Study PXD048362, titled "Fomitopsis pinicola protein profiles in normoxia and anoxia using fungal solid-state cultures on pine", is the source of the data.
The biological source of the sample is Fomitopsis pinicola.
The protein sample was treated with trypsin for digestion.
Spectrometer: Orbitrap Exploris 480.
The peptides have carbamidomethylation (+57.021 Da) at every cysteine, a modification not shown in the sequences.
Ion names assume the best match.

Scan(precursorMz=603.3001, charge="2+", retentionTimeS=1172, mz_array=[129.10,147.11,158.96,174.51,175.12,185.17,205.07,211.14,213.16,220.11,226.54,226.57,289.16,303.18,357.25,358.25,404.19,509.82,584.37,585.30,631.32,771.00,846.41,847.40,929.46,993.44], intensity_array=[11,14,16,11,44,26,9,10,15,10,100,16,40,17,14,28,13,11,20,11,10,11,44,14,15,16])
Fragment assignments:
y1	175.12
a2	185.17
b2	213.16
y3	404.19
y5	631.32
y8	846.41
y9	993.44
First choice: VIM[+15.9949]GSANINDR
Match confidence: 99%
Mods: oxidation on M3
Calculated mass: 1204.5870 Da
Precursor mass error: -1.1 ppm
Matched intensity: 31%
Residues whose order the peaks leave open: V1-I2, G4-A6, N7-I8, N9-D10